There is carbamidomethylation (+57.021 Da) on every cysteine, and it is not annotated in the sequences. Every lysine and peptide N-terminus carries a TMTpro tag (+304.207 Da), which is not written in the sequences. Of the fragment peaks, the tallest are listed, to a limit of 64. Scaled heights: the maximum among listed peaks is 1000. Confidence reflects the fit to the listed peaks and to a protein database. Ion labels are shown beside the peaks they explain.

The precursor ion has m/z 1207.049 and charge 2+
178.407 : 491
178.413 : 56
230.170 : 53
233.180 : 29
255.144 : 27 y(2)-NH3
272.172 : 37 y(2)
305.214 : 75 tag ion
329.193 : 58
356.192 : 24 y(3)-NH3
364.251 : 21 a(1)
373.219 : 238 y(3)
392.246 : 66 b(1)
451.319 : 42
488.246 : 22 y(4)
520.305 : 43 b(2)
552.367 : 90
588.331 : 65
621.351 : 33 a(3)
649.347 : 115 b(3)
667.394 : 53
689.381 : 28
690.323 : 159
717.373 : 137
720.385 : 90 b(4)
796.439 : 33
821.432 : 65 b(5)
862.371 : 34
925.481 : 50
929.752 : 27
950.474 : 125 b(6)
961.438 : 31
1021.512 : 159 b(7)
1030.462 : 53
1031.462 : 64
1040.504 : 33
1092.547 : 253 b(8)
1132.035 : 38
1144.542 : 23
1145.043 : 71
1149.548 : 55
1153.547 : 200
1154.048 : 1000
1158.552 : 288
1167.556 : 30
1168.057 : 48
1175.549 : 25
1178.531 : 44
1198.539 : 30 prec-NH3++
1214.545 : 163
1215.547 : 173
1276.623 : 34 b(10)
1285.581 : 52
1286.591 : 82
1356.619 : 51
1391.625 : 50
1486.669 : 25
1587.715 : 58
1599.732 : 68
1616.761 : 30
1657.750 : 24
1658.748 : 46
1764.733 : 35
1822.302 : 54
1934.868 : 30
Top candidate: SQEATEAAPSCVGDM(+15.99)ADTPR
Match probability: 60%
Competing matches: SQEATEAAP(+15.99)SCVGDMADTPR, 35%
Protein match: Septin-9 (SEPTIN9, Q9UHD8) | Position in protein: 238-257 | Taxon: Homo sapiens

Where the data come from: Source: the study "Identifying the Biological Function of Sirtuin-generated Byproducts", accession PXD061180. Sample source (organism): Homo sapiens. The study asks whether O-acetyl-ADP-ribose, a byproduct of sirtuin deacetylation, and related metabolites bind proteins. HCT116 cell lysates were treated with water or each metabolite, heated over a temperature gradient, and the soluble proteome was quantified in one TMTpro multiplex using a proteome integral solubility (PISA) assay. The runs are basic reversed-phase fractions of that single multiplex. Sample details: strain: HCT116; material: cell lysate; extract: soluble fraction after 48-58 °C heat gradient; multiplexed treatments: water control, O-acetyl-ADP-ribose, ADP-ribose, nicotinamide, NAD, AMP (1 mM each). Proteins were digested with trypsin. Spectra were recorded on Orbitrap Fusion Lumos using HCD fragmentation.